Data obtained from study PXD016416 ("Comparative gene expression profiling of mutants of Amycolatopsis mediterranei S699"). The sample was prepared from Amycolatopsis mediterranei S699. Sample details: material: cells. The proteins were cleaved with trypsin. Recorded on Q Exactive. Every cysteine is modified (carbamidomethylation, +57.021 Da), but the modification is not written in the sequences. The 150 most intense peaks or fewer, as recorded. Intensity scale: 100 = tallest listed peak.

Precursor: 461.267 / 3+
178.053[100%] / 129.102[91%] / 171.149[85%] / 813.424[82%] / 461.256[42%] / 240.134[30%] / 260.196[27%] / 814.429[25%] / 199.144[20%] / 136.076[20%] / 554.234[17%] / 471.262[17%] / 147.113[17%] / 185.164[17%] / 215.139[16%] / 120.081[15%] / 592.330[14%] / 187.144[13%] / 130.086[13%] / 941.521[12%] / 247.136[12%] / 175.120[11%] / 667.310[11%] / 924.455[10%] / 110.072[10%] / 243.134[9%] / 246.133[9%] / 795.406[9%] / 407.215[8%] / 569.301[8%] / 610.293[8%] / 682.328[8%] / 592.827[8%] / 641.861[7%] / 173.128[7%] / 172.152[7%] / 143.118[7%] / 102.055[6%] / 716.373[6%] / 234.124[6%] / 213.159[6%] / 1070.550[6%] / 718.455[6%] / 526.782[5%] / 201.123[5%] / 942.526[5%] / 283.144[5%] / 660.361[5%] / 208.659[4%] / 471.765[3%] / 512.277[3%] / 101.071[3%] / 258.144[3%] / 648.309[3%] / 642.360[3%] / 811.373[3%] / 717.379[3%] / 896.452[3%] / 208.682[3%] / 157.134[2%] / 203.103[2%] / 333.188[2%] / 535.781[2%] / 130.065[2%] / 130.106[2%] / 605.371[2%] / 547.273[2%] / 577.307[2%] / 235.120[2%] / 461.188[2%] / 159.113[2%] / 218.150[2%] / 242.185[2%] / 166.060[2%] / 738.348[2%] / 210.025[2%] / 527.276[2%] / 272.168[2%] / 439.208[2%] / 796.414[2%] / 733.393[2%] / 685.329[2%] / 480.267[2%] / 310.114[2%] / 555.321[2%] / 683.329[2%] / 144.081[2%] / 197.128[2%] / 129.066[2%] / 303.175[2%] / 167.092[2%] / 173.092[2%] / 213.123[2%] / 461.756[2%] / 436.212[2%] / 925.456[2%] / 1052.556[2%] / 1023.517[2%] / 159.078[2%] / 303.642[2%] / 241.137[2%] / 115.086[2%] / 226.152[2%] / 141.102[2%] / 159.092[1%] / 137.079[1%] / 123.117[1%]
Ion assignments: 147.113: y1 +K, 260.196: y2 +L, 512.277: y4 +HD, 569.301: y5 +G, 716.373: y6 +F, 813.424: y7 +P, 407.215: y7++, 941.521: y8 +K, 471.262: y8++, 1070.550: y9 +E, 535.781: y9++, 592.330: y10++ +I, 641.861: y11++ +V, 199.144: b2 +VV, 129.102: y1-H2O, 130.086: y1-NH3, 242.185: y2-H2O, 795.406: y7-H2O, 1052.556: y9-H2O, 526.782: y9-H2O++, 527.276: y9-NH3++, 171.149: a2, 185.164: int(VI-CO), 213.159: int(VI), 215.139: int(IE-CO), 240.134: int(EK-H2O), 243.134: int(IE), 258.144: int(EK), 310.114: int(GHD), 439.208: int(PFGH), 554.234: int(PFGHD), 102.055: E immonium, 110.072: H immonium, 120.081: F immonium, 130.106: y1-H2O M+1, 172.152: a2 M+1, 241.137: int(EK-H2O) M+1, 471.765: y8++ M+1, 592.827: y10++ M+1, 642.360: y11++ M+1, 717.379: y6 M+1, 796.414: y7-H2O M+1, 814.429: y7 M+1, 942.526: y8 M+1
Possible sequences:
#1 VVIEKPFGHDLK [99%]
Modifications: none | Calculated monoisotopic mass: 1380.7765 Da | Explained intensity: 63% | Bond coverage: 10 of 11 | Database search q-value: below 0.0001 | Protein: Glucose-6-phosphate 1-dehydrogenase (zwf, A0A9R0U899) | Organism: Amycolatopsis mediterranei | Observed mass: 1380.779 Da